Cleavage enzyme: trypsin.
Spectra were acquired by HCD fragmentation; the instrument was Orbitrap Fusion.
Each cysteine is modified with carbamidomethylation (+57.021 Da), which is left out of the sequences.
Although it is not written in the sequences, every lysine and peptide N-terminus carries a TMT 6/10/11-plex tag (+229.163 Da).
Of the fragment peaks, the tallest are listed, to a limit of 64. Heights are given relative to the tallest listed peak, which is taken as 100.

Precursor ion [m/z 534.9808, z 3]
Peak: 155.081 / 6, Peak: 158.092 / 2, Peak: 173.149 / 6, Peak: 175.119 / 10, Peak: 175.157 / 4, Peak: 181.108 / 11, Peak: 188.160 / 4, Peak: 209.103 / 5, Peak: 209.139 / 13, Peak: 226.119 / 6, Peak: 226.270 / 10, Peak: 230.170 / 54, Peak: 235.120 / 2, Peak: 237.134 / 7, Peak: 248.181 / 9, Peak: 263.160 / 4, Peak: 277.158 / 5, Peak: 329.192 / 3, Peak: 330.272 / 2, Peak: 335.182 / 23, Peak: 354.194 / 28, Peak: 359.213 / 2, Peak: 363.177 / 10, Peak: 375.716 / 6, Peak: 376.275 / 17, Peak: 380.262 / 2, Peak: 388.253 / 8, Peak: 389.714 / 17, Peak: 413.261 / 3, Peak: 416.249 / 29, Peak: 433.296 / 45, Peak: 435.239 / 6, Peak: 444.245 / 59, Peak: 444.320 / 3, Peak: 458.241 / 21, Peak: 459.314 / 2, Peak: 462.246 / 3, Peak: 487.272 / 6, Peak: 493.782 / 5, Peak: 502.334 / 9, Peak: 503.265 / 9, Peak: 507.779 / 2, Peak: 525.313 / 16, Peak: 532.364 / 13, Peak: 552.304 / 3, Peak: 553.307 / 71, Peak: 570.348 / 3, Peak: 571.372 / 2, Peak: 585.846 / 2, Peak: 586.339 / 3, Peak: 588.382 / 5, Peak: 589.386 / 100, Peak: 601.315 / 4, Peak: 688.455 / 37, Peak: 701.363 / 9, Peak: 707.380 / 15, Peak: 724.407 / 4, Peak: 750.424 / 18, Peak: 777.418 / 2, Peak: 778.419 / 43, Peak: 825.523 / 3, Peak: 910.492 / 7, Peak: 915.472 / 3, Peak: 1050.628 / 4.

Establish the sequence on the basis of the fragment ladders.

With a charge of 3+, the precursor at m/z 534.9808 amounts to 1601.921 Da as a neutral molecule.

With water plus a proton (19.018) as the starting point, the y ladder from the C-terminus reads:
y1 376.275: +357.257 = K(+229.16)
y2 433.296: +57.021 = G
y3 532.364: +99.068 = V
y4 589.386: +57.022 = G
y5 688.455: +99.069 = V
y6 825.523: +137.068 = H
y(n) 1050.628: +225.105 = a gap, perhaps P + Q
The last y ion falls 552.30 short of MH+, which corresponds to a gap, perhaps H + W, after taking off the terminal +229.16

b ions in order from the N-terminus, measured from a proton (1.007):
b1 416.249: +415.242 = W with the terminal +229.16
b2 553.307: +137.058 = H
b4 707.380: +154.073 = a gap, perhaps G + P
b5 778.419: +71.039 = A
b6 915.472: +137.053 = H

That gives WH[gap 154.073]AHVGVGK; these steps do not settle the rest.

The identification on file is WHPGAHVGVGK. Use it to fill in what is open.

- PG: calculated 154.074, observed 154.073
Peptide mass: 1601.920 Da (calculated).

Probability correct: 99%
Labelled peaks: 376.275 (y1), 433.296 (y2), 532.364 (y3), 589.386 (y4), 688.455 (y5), 825.523 (y6), 413.261 (y6++), 1050.628 (y9), 416.249 (b1), 553.307 (b2), 277.158 (b2++), 707.380 (b4), 354.194 (b4++), 778.419 (b5), 389.714 (b5++), 915.472 (b6), 458.241 (b6++), 507.779 (b7++), 571.372 (y4-H2O), 388.253 (a1), 525.313 (a2), 750.424 (a5), 155.081 (internal PG), 181.108 (internal AH-CO), 209.103 (internal AH), 209.139 (internal HV-CO), 226.119 (internal PGA), 235.120 (internal HP), 237.134 (internal HV), 363.177 (internal HPGA), 462.246 (internal PGAHV), 230.170 (tag ion)